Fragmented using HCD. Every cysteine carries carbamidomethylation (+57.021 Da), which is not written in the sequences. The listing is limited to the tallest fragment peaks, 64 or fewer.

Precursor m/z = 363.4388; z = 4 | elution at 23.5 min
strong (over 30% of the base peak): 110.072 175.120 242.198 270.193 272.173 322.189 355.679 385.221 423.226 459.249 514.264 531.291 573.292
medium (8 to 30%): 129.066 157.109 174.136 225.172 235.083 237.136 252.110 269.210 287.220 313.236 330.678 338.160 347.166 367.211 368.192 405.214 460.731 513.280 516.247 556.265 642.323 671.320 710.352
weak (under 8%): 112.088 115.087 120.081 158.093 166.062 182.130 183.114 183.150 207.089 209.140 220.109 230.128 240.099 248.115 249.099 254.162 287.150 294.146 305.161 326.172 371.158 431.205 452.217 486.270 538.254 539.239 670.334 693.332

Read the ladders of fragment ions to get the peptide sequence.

Precursor at m/z 363.4388 and 4+, hence neutral mass 1449.726 Da.

y series, C-terminal end first, starting from the mass of water plus a proton (19.018):
y1 175.120: +156.102 = R
y2 322.189: +147.069 = F
y3 459.249: +137.060 = H
y4 573.292: +114.043 = N
y5 710.352: +137.060 = H
Subtracting the last y ion from MH+: 740.38 = unidentified residues

b-ion series, N-terminus onward, starting at 1.007 (a proton):
b2 270.193: +269.186 = a gap that fits L/I + R (order open)
b3 385.221: +115.028 = D
b4 514.264: +129.043 = E
b5 642.323: +128.059 = Q

From b 642.323, y 710.352 and the neutral mass: 99.07 = V

So far the sequence reads (269.186 Da)DEQVHNHFR, with masses in place of the unread parts.

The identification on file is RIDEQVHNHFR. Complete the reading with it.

RI weighs 269.185, for the gap of 269.186.
The whole peptide comes to 1449.723 Da, against 1449.726 measured.

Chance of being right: 99%
Ion assignments:
y1+: 175.12
y2+: 322.19
y3+: 459.25
y3++: 230.13
y4+: 573.29
y4++: 287.15
y5+: 710.35
y5++: 355.68
y6++: 405.21
b2+: 270.19
b3+: 385.22
b4+: 514.26
b5+: 642.32
y1-H2O+: 157.11
y1-NH3+: 158.09
y2-NH3+: 305.16
y4-NH3+: 556.27
y5-NH3+: 693.33
y5-NH3++: 347.17
y7-NH3++: 460.73
b3-H2O+: 367.21
b3-NH3+: 368.19
a2+: 242.20
a4+: 486.27
int. VH-CO: 209.14
int. VH: 237.14
int. HN: 252.11
Imm-H: 110.07
Imm-R-NH3: 112.09
Imm-F: 120.08